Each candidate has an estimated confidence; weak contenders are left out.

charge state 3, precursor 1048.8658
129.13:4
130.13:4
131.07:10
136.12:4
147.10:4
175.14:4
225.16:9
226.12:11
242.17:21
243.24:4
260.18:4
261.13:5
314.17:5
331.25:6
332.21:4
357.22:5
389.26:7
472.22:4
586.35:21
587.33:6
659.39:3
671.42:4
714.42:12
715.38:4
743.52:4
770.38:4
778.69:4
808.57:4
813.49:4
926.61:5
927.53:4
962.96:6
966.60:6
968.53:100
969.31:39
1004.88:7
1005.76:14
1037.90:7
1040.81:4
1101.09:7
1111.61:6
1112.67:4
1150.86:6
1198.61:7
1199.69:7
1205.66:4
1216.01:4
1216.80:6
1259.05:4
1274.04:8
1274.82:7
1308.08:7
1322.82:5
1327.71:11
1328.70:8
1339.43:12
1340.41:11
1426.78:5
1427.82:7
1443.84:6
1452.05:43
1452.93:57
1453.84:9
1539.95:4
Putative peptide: IQPQMDMVEKESGDREALQLWSALQLK at M+1 - 20%; IQPQ[Deamidated]MDMVEKESGDREALQLWSALQLK - 15%
Measured neutral mass: 3143.576 Da (M+1 peak)
Fragment annotation (top candidate): {"y1-18": 129.13, "y2(2+)": 131.07, "y1": 147.10, "b2-17": 225.16, "b2": 242.17, "y2": 260.18, "y6": 659.39, "y13(2+)": 778.69, "y25(3+)": 968.53, "y19(2+)": 1101.09, "y20(2+)": 1150.86, "y23(2+)": 1339.43, "y25(2+)": 1452.05}

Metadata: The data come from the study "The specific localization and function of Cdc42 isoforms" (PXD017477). Material from Homo sapiens was analysed. Recorded for this sample: strain: HEK; material: cell lysate; extract: GFP-Trap immunoprecipitation, on-bead trypsin/LysC digest; time: 2 days after transfection. enzyme=trypsin. The spectra come from Orbitrap Fusion, and fragmentation was by HCD. The fragment scans are low resolution (about ±0.5 m/z).